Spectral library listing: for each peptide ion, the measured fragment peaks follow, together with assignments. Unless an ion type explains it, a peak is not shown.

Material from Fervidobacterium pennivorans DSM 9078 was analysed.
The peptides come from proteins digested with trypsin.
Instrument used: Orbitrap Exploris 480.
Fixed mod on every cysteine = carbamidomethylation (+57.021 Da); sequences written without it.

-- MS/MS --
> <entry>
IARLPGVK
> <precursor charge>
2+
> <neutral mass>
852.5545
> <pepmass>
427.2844
#peak_mz	Abund	label
129.102	100	y1-H2O
129.114	5	R immonium
130.086	50	y1-NH3
147.113	67	y1
157.133	7	a2
229.155	4	y2-NH3
341.230	7	b3
400.256	6	y4
454.309	7	b4
608.390	41	b6
679.461	41	a7
707.459	26	b7
723.457	4	y7-NH3
740.480	13	y7
P(correct): 95%

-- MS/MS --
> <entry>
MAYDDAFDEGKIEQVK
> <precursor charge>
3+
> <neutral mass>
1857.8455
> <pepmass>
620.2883
#peak_mz	Abund	label
120.081	24	F immonium
129.102	31	y1-H2O
130.086	12	y1-NH3
136.076	100	Y immonium
147.113	24	y1
175.090	67	a2
186.123	4	internal-GK
203.085	28	b2
207.112	16	internal-AY-CO
231.061	7	internal-DD
235.107	8	internal-AY
246.181	9	y2
251.102	5	internal-YD-CO
279.097	8	internal-YD
302.098	13	internal-DDA
356.227	3	y3-H2O
374.239	6	y3
394.124	18	internal-YDD
449.164	4	internal-DDAF
465.160	9	internal-AYDD
503.282	10	y4
523.280	4	y9++
596.813	7	y10++
616.366	10	y5
632.332	8	y11++
689.846	11	y12++
747.358	15	y13++
801.486	15	y7
828.889	16	y14++
864.410	11	y15++
930.527	14	y8
1045.550	26	y9
1192.618	18	y10
1263.660	5	y11
1378.687	4	y12
1493.709	4	y13
P(correct): 99%

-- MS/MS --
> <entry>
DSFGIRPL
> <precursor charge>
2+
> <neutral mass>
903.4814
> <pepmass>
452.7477
#peak_mz	Abund	label
120.081	100	F immonium
143.118	4	internal-GI-CO
171.112	2	internal-GI
175.071	13	a2
203.066	5	b2
205.097	2	internal-FG
207.113	4	internal-SF-CO
217.099	4	internal-SF-H2O
229.154	5	y2
235.107	4	internal-SF
327.214	6	internal-GIR
332.125	2	b3-H2O
351.718	1	y6++
368.229	2	y3-NH3
385.257	5	y3
474.281	2	internal-FGIR
498.340	7	y4
555.361	39	y5
702.431	14	y6
P(correct): 99%